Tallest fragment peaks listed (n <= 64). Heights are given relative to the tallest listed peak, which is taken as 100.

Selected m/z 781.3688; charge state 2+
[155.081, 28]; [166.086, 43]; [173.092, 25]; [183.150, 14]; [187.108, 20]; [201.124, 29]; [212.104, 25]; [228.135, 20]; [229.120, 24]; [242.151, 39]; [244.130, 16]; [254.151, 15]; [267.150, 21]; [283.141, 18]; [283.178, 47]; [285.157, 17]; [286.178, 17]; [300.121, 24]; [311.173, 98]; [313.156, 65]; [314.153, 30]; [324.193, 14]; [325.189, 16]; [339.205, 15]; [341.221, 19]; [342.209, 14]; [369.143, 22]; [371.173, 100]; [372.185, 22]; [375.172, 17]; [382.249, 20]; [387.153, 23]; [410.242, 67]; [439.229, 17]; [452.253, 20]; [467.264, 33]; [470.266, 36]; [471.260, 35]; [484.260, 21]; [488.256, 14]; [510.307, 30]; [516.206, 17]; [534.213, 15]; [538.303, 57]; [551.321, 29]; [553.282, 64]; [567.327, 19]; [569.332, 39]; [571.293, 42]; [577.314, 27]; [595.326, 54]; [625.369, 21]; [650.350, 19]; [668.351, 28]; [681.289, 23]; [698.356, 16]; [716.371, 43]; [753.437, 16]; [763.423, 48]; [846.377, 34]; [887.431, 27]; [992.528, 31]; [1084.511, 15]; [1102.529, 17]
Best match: EVLQVM[Oxidation]PSDSFFF [near certain]
Mods: oxidation on M6
Monoisotopic mass: 1560.7170 Da
Error: +3.8 ppm
Backbone bonds with an ion: 8 of 12
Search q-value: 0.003
Organism: Homo sapiens
Precursor neutral mass: 1560.723 Da
Cleavage: one end was not made by the enzyme
Order not fixed by the main ion series: E1-V2, P7-S10
Explained peaks:
- 166.086: y1 +F
- 313.156: y2 +F
- 846.377: y7
- 229.120: b2 +EV
- 342.209: b3 +L
- 470.266: b4 +Q
- 569.332: b5 +V
- 716.371: b6 +M[Oxidation]
- 1102.529: b10
- 324.193: b3-H2O
- 452.253: b4-H2O
- 551.321: b5-H2O
- 698.356: b6-H2O
- 1084.511: b10-H2O
- 201.124: a2
- 300.121: internal-PSD
- 341.221: internal-VLQ
- 375.172: internal-QVM[Oxidation]
- 387.153: internal-PSDS
- 488.256: internal-LQVM[Oxidation]

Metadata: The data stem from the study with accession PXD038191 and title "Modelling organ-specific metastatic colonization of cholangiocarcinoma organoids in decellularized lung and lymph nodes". The biological material was derived from Homo sapiens. Decellularized human lung and lymph node extracellular matrix scaffolds were profiled by proteomics to define tissue-specific ECM composition. The scaffolds serve as a model of metastatic colonization by cholangiocarcinoma organoids. This deposit covers the decellularized tissue samples, label-free. The sample: material: decellularized lung tissue. The protein sample was treated with trypsin for digestion. Mass spectrometer Orbitrap Fusion Lumos, fragmentation HCD.